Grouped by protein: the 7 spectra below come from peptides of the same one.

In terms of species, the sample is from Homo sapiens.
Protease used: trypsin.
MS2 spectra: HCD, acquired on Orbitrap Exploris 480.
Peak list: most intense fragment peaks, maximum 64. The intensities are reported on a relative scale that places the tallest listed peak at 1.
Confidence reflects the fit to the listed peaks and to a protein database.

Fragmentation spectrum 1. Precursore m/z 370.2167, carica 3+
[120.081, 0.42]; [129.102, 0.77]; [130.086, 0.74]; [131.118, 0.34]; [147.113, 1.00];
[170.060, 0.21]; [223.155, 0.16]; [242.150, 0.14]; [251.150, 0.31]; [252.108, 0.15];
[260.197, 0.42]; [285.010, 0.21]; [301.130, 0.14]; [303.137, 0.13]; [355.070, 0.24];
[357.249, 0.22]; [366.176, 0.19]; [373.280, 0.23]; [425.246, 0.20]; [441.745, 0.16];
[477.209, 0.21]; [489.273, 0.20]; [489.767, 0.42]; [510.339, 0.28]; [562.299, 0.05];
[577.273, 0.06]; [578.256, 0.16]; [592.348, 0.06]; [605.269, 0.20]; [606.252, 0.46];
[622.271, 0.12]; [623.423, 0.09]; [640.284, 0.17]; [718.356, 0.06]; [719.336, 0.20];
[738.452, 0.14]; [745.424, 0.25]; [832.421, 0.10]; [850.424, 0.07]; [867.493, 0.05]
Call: LQEDLHILK
Estimated confidence: 98%
Interpreted peaks: 129.102 is y1-H2O+ | 130.086 is y1-NH3+ | 147.113 is y1+ | 223.155 is int(LH-CO) | 242.150 is b2+ | 251.150 is int(LH) | 260.197 is y2+ | 366.176 is int(DLH) | 373.280 is y3+ | 425.246 is y7-H2O++ | 489.273 is y8-H2O++ | 489.767 is y8-NH3++ | 510.339 is y4+ | 623.423 is y5+ | 718.356 is b6-H2O+ | 719.336 is b6-NH3+ | 738.452 is y6+ | 832.421 is b7-NH3+ | 867.493 is y7+

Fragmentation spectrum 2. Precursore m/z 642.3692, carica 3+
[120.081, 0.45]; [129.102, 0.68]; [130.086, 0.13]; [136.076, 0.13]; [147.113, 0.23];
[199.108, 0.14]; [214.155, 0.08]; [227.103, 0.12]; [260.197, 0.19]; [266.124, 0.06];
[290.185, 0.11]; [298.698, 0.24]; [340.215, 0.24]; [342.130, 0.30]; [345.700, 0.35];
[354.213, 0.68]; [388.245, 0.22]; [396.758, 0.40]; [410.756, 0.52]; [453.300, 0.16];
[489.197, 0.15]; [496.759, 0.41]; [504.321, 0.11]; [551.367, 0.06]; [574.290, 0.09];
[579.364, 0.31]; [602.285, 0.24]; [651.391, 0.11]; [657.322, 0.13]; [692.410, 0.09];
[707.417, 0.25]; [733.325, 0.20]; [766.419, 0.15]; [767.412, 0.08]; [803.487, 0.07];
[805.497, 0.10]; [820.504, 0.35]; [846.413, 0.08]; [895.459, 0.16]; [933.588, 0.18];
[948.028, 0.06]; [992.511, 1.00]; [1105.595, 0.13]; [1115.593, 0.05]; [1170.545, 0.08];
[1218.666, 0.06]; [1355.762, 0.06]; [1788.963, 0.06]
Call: KSLLHQLLPEDFLMLK
Estimated confidence: 99%
Interpreted peaks: 120.081 is imm(F) | 129.102 is y1-H2O+ | 130.086 is y1-NH3+ | 147.113 is y1+ | 199.108 is b2-NH3+ | 227.103 is int(PE) | 260.197 is y2+ | 266.124 is int(HQ) | 290.185 is b5++ | 342.130 is int(PED) | 345.700 is b6-NH3++ | 354.213 is b6++ | 410.756 is b7++ | 489.197 is int(PEDF) | 496.759 is y8++ | 504.321 is y4+ | 551.367 is a5+ | 579.364 is b5+ | 602.285 is int(PEDFL) | 651.391 is y5+ | 707.417 is b6+ | 733.325 is int(PEDFLM) | 766.419 is y6+ | 820.504 is b7+ | 895.459 is y7+ | 933.588 is b8+ | 992.511 is y8+ | 1105.595 is y9+

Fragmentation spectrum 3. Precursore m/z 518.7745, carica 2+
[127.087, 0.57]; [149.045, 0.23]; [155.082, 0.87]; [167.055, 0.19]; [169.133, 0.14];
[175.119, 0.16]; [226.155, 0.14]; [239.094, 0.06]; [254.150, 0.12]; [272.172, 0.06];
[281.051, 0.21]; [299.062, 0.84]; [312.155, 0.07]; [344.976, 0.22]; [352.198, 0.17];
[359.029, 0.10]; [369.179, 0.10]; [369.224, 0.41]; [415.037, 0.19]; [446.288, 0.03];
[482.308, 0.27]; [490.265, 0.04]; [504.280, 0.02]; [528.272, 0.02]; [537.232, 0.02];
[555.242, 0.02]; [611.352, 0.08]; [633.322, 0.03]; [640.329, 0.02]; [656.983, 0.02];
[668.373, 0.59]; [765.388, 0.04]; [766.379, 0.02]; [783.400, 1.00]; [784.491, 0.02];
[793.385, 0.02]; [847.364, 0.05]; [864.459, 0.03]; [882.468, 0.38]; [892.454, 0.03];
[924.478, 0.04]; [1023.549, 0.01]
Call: GPVDGELPPR
Estimated confidence: 99%
Interpreted peaks: 127.087 is a2+ | 155.082 is b2+ | 175.119 is y1+ | 226.155 is a3+ | 254.150 is b3+ | 272.172 is y2+ | 312.155 is int(PVD) | 352.198 is y3-NH3+ | 369.179 is b4+ | 369.224 is y3+ | 482.308 is y4+ | 490.265 is y9++ | 537.232 is b6-H2O+ | 555.242 is b6+ | 611.352 is y5+ | 668.373 is y6+ | 766.379 is y7-NH3+ | 783.400 is y7+ | 864.459 is y8-H2O+ | 882.468 is y8+

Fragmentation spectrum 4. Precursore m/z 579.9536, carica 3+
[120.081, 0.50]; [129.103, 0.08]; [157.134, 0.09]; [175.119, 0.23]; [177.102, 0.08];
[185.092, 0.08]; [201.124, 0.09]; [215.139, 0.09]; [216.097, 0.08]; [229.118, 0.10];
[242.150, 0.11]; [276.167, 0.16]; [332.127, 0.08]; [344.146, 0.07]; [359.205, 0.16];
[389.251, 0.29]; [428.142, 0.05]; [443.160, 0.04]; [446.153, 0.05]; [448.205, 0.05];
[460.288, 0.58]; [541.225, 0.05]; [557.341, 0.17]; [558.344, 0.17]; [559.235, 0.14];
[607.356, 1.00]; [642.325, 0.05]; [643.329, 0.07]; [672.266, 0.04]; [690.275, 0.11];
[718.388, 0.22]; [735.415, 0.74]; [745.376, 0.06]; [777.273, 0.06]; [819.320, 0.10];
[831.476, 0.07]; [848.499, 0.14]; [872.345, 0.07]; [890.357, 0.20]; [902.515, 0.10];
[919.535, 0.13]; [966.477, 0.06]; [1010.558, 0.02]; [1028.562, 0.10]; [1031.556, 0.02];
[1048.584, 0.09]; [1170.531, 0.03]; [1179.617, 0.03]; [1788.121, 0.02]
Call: LDDSQMEALQFALTR
Estimated confidence: 99%
Interpreted peaks: 120.081 is imm(F) | 175.119 is y1+ | 201.124 is a2+ | 215.139 is int(LT) | 216.097 is int(SQ) | 229.118 is b2+ | 242.150 is int(LQ) | 276.167 is y2+ | 332.127 is int(MEA) | 344.146 is b3+ | 359.205 is y6-H2O++ | 389.251 is y3+ | 446.153 is int(DDSQ) | 460.288 is y4+ | 541.225 is b5-H2O+ | 559.235 is b5+ | 607.356 is y5+ | 672.266 is b6-H2O+ | 690.275 is b6+ | 718.388 is y6-NH3+ | 735.415 is y6+ | 819.320 is b7+ | 831.476 is y7-NH3+ | 848.499 is y7+ | 872.345 is b8-H2O+ | 890.357 is b8+ | 902.515 is y8-NH3+ | 919.535 is y8+ | 1031.556 is y9-NH3+ | 1048.584 is y9+ | 1179.617 is y10+

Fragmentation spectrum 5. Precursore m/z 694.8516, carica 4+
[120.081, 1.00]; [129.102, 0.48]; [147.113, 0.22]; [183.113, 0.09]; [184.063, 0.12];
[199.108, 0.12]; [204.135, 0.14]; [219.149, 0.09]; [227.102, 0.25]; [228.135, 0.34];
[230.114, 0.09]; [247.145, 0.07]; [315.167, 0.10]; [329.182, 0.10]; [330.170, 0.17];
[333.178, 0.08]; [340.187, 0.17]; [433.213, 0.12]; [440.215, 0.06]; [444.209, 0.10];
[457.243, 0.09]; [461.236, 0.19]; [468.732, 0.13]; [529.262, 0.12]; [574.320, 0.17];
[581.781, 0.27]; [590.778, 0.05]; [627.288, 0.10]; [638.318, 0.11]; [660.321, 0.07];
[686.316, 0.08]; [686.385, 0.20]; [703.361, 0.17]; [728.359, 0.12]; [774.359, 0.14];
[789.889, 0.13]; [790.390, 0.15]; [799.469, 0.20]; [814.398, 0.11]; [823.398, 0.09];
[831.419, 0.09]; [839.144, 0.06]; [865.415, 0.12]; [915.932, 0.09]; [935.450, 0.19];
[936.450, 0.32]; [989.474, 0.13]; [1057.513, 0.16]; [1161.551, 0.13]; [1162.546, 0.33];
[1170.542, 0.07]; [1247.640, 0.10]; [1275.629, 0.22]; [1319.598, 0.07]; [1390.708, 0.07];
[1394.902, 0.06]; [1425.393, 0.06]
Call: IKGVSSNLFFVEHNFPEQEIQEGK
Estimated confidence: 99%
Interpreted peaks: 120.081 is imm(F) | 129.102 is y1-H2O+ | 147.113 is y1+ | 204.135 is y2+ | 315.167 is y3-H2O+ | 333.178 is y3+ | 444.209 is y4-NH3+ | 461.236 is y4+ | 529.262 is y9++ | 574.320 is y5+ | 686.385 is b7+ | 703.361 is y6+ | 799.469 is b8+ | 814.398 is y7-NH3+ | 831.419 is y7+ | 915.932 is y15++ | 989.474 is y16++ | 1057.513 is y9+

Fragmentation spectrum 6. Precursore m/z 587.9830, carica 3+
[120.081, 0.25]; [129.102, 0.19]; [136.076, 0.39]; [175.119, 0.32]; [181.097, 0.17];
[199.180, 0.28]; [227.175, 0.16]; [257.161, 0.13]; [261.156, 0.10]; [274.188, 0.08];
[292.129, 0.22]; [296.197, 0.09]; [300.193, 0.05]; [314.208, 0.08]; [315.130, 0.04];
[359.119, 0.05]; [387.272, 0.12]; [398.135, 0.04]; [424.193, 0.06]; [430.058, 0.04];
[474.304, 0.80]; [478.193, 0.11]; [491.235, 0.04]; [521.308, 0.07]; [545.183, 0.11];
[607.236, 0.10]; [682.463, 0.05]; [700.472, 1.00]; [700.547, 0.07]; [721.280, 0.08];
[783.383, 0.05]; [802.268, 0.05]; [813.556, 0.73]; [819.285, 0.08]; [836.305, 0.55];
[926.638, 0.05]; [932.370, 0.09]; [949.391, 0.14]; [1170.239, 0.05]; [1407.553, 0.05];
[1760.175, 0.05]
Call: YQGEENDIILLSLVR
Estimated confidence: 99%
Interpreted peaks: 136.076 is imm(Y) | 175.119 is y1+ | 199.180 is int(II-CO) | 227.175 is int(II) | 257.161 is y2-NH3+ | 274.188 is y2+ | 292.129 is b2+ | 296.197 is int(LLS-H2O) | 300.193 is int(SLV) | 314.208 is int(LLS) | 315.130 is int(QGE) | 359.119 is int(END) | 387.272 is y3+ | 474.304 is y4+ | 478.193 is b4+ | 607.236 is b5+ | 682.463 is y6-H2O+ | 700.472 is y6+ | 721.280 is b6+ | 813.556 is y7+ | 819.285 is b7-NH3+ | 836.305 is b7+ | 926.638 is y8+ | 932.370 is b8-NH3+ | 949.391 is b8+

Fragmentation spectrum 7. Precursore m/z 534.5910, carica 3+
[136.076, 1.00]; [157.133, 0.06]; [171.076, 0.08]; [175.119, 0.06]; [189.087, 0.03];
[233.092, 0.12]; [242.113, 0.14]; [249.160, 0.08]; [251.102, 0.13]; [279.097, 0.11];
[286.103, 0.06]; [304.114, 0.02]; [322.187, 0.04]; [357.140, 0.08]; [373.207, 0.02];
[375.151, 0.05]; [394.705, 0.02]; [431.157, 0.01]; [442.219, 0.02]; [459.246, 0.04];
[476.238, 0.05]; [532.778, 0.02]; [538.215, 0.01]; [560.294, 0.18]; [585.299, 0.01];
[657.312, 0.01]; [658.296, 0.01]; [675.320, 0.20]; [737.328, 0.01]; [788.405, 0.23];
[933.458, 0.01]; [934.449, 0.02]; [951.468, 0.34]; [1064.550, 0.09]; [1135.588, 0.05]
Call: YDSTAIYLDTHFR
Estimated confidence: 99%
Interpreted peaks: 136.076 is imm(Y) | 171.076 is int(ST-H2O) | 175.119 is y1+ | 189.087 is int(ST) | 251.102 is a2+ | 279.097 is b2+ | 286.103 is int(DST-H2O) | 304.114 is int(DST) | 322.187 is y2+ | 373.207 is int(STAI) | 375.151 is int(DSTA) | 394.705 is y6++ | 442.219 is y3-NH3+ | 459.246 is y3+ | 476.238 is y7++ | 532.778 is y8++ | 538.215 is b5+ | 560.294 is y4+ | 657.312 is y5-H2O+ | 658.296 is y5-NH3+ | 675.320 is y5+ | 788.405 is y6+ | 933.458 is y7-H2O+ | 934.449 is y7-NH3+ | 951.468 is y7+ | 1064.550 is y8+ | 1135.588 is y9+

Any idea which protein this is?
NFX1-type zinc finger-containing protein 1 (ZNFX1, Q9P2E3).